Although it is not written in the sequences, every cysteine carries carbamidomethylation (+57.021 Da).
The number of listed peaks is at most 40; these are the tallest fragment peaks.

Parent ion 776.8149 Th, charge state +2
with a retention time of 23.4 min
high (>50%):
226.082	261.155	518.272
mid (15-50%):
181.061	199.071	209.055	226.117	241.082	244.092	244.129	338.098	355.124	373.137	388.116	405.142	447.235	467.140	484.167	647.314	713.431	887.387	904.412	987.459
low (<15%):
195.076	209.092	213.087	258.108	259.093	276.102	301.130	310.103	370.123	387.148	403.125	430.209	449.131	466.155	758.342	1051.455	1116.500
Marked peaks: y2 +NK 261.155 | y3 +W 447.235 | y4 +A 518.272 | y5 +E 647.314 | y7 +QE 904.412 | y8 +M(+15.99) 1051.455 | b2 +EN 244.092 | b3 +E 373.137 | y2-NH3 244.129 | y3-NH3 430.209 | y6-H2O 758.342 | y7-NH3 887.387 | y9-CH4SO 1116.500 | b2-H2O 226.082 | b3-H2O 355.124 | b4-H2O 484.167 | int. EE-H2O 241.082 | int. QE 258.108 | int. EE 259.093 | int. M(+15.99)Q 276.102 | int. WN 301.130 | int. QEE 387.148 | int. EM(+15.99)Q 405.142
Top candidate: ENEEM(+15.99)QEEAWNK
P(correct): 99%
Lower-ranked matches: -
PTMs: oxidation on M5
Precursor error: +0.3 ppm
Matched intensity: 65%
Residues the ladder does not order: E1-N2, Q6-E7, N11-K12

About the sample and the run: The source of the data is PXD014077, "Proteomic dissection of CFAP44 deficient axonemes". The material is from Leishmania mexicana MHOM/GT/2001/U1103. The sample: strain: MHOM/GT/2001/U1103 Cas9 T7; material: flagellar skeletons (axonemes) of promastigotes; genotype: parental (Cas9 T7); extract: detergent- and salt-insoluble flagellar skeleton fraction. The digestion used trypsin. Instrument and fragmentation method: Q Exactive, HCD.